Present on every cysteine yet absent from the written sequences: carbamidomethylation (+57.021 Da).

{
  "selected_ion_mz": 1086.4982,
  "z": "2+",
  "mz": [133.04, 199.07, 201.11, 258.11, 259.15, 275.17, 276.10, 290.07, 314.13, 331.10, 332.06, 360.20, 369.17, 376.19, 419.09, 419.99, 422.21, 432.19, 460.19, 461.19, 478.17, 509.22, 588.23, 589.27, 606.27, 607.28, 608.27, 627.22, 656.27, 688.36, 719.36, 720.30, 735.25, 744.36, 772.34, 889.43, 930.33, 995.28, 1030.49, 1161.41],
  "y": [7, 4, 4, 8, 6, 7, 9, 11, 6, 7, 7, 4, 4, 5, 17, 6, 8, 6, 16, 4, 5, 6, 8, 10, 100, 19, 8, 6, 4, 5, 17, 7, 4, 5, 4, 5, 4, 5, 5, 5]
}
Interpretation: GLCEEMLNM[Oxidation]LMDIPSFQK [55%]; or GLCEEMLNMLM[Oxidation]DIPSFQK [40%]
The doubt is over which residue is modified.
Organism: Trichodesmium erythraeum; Measured neutral mass: 2170.982 Da
Identified fragments for the leading candidate: 258.11 = y2-NH3; 275.17 = y2; 314.13 = b3-NH3; 331.10 = b3; 422.21 = y3; 432.19 = a4; 460.19 = b4; 461.19 = b4 iso1; 509.22 = y4; 588.23 = y5-H2O; 589.27 = b5 or y5-NH3; 606.27 = y5; 607.28 = y5 iso1; 719.36 = y6; 930.33 = b8-NH3

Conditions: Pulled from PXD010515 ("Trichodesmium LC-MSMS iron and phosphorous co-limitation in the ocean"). The biological material was derived from Trichodesmium erythraeum IMS101. The sample: strain: IMS101. The protease here was trypsin. The spectra were recorded on Orbitrap Fusion. Expect fragment mass errors of up to 0.5 m/z.